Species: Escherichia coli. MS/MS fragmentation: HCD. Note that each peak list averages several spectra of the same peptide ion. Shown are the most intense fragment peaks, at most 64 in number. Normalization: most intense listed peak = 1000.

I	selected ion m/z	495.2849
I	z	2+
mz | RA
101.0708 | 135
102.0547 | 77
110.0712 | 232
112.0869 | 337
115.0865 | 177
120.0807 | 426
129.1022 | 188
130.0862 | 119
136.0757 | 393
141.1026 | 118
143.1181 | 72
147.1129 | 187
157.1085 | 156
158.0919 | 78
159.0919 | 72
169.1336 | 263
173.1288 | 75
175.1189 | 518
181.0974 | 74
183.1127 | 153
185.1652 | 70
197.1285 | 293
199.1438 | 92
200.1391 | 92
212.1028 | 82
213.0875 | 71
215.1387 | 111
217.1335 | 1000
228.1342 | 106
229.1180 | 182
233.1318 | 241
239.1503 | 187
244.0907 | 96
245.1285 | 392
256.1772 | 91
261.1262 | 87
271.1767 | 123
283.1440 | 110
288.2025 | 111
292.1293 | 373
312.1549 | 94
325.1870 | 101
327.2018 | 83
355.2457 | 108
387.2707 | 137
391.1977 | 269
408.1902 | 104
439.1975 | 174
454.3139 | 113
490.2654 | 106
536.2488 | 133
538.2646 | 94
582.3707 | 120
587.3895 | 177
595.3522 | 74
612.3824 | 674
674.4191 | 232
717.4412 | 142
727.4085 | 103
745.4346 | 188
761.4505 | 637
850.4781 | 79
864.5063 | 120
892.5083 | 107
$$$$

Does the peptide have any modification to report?
No modifications to list.

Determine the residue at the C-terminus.
Arginine (R).

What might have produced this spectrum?
DLSSSIVIR [0.99]

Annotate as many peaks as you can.
112.0869 = R-NH3 immonium, 157.1085 = y1-H2O, 158.0919 = y1-NH3, 175.1189 = y1, 229.1180 = b2, 271.1767 = y2-NH3, 288.2025 = y2, 387.2707 = y3, 587.3895 = y5, 674.4191 = y6, 761.4505 = y7